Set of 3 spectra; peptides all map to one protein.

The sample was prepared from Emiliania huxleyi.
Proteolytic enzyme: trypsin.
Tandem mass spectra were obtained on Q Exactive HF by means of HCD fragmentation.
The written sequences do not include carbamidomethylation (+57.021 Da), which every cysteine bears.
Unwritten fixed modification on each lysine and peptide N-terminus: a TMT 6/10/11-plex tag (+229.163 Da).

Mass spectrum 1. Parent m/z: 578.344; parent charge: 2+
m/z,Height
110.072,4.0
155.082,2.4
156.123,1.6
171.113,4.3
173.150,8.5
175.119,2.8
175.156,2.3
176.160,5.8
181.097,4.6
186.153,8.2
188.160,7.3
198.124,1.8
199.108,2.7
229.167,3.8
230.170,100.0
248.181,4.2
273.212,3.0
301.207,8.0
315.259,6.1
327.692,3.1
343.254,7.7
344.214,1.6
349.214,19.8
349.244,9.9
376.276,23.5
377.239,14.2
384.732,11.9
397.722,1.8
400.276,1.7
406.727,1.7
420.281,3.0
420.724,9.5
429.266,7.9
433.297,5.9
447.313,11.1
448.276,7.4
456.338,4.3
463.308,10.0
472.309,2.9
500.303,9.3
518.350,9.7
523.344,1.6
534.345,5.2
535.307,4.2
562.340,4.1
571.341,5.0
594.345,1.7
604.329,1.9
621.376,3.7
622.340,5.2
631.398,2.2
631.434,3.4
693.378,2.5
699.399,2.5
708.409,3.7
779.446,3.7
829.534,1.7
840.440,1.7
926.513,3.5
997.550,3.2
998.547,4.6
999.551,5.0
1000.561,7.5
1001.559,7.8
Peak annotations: 376.276 is y1, 463.308 is y2, 534.345 is y3, 621.376 is y4, 708.409 is y5, 779.446 is y6, 377.239 is b1, 448.276 is b2, 535.307 is b3, 622.340 is b4, 693.378 is b5, 604.329 is b4-H2O, 349.244 is a1, 420.281 is a2, 594.345 is a4, 230.170 is tag ion
Peptide: FASSASK
Assignment confidence: 99%

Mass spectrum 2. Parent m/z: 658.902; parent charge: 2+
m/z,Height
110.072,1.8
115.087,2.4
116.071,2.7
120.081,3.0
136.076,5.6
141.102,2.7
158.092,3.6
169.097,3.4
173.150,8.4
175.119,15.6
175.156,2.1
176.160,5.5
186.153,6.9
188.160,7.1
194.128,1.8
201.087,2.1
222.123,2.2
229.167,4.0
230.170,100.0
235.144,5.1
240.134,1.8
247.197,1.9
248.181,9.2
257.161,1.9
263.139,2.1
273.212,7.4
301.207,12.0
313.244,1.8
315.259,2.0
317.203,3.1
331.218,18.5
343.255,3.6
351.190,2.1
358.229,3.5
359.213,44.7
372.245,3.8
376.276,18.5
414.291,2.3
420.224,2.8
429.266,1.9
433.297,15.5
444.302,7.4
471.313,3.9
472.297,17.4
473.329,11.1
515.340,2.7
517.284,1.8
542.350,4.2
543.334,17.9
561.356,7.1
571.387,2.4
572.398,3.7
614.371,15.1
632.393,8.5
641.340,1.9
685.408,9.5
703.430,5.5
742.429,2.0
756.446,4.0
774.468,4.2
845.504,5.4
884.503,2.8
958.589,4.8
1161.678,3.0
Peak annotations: 376.276 is y1, 433.297 is y2, 561.356 is y3, 632.393 is y4, 703.430 is y5, 774.468 is y6, 845.504 is y7, 958.589 is y8, 359.213 is b1, 472.297 is b2, 543.334 is b3, 614.371 is b4, 685.408 is b5, 756.446 is b6, 884.503 is b7, 331.218 is a1, 444.302 is a2, 515.340 is a3, 230.170 is tag ion
Peptide: EIAAAAQGK
Assignment confidence: 99%

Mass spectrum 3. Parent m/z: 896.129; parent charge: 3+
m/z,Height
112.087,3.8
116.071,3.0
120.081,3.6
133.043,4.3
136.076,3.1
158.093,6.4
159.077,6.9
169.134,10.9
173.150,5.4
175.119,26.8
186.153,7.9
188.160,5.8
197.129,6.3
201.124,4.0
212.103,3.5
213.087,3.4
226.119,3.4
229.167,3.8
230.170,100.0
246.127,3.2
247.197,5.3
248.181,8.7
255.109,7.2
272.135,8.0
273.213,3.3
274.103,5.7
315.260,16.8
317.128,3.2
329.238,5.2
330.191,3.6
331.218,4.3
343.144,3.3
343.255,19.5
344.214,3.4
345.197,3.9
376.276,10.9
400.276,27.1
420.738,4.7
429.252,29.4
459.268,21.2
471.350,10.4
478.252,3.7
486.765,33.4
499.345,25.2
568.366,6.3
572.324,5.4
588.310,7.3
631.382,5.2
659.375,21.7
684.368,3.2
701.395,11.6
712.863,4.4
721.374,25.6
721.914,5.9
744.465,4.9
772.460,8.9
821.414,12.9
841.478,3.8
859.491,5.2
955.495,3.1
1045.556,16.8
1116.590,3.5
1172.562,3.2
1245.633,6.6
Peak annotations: 175.119 is y1, 459.268 is y4, 588.310 is y5, 701.395 is y6, 429.252 is y7^2+, 486.765 is y8^2+, 721.374 is y13^2+, 821.414 is y15^2+, 1172.562 is y22^2+, 343.255 is b1, 400.276 is b2, 499.345 is b3, 659.375 is b4, 772.460 is b5, 859.491 is b6, 1045.556 is b8, 1116.590 is b9, 1245.633 is b10, 158.093 is y1-NH3, 272.135 is y2-NH3, 684.368 is y6-NH3, 420.738 is y7-NH3^2+, 955.495 is y8-NH3, 478.252 is y8-NH3^2+, 712.863 is y13-NH3^2+, 841.478 is b6-H2O, 315.260 is a1, 471.350 is a3, 631.382 is a4, 744.465 is a5, 159.077 is SA internal, 169.134 is PV-CO internal, 197.129 is PV internal, 201.124 is LS internal, 274.103 is SAD internal, 317.128 is GVC internal, 112.087 is Imm-R-NH3, 133.043 is Imm-C(cam), 230.170 is tag ion
Peptide: IGVCLSADAEPVTGDDRLEAVNR
Assignment confidence: 99%

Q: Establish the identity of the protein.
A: magnesium chelatase (EMIHUDRAFT_420555, R1BIU3).

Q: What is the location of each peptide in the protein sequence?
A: IGVCLSADAEPVTGDDRLEAVNR (232-254), FASSASK (423-429), EIAAAAQGK (676-684).

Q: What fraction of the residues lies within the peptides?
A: 39 of 708 amino acid residues (6%).